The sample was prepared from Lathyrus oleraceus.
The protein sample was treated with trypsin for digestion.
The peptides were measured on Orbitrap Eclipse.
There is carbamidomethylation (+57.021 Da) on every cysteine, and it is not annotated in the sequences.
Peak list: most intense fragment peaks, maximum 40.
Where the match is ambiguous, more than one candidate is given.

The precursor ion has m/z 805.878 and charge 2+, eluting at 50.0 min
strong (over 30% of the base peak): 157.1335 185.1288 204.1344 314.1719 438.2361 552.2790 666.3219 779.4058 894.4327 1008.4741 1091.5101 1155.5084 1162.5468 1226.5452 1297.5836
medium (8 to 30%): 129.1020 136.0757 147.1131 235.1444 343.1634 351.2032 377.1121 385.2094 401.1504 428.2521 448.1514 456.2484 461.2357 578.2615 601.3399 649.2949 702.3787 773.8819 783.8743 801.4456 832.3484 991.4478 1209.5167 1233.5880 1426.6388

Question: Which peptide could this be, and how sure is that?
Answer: ALEAAM(ox)NDINNSFGK
Confidence: firm, 99%
Other possibilities: none

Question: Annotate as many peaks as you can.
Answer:
129.1020 → y1-H2O
147.1131 → y1
157.1335 → a2
185.1288 → b2
204.1344 → y2
314.1719 → b3
343.1634 → int NDI
351.2032 → y3
377.1121 → int M(ox)ND
385.2094 → b4
428.2521 → a5
438.2361 → y4
448.1514 → int AM(ox)ND
456.2484 → b5
552.2790 → y5
578.2615 → y10++
649.2949 → y12++
666.3219 → y6
773.8819 → p-CH4SO++
779.4058 → y7
832.3484 → b8
894.4327 → y8
991.4478 → y9-NH3
1008.4741 → y9
1091.5101 → y10-CH4SO
1155.5084 → y10
1162.5468 → y11-CH4SO
1209.5167 → y11-NH3
1226.5452 → y11
1233.5880 → y12-CH4SO
1297.5836 → y12
1426.6388 → y13

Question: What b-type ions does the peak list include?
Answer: b2, b3, b4, b5 and b8.

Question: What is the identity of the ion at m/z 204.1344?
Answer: The ion y2 gives the peak at m/z 204.1344; it corresponds to the last 2 residues (GK), charge 1+.

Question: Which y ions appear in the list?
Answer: y1, y2, y3, y4, y5, y6, y7, y8, y9, y10, y11, y12 and y13.

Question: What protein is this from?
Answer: DNA repair protein recA homolog 1, chloroplastic (KIW84_044152, A0A9D5AV20, Pisum sativum), residues 67 to 81.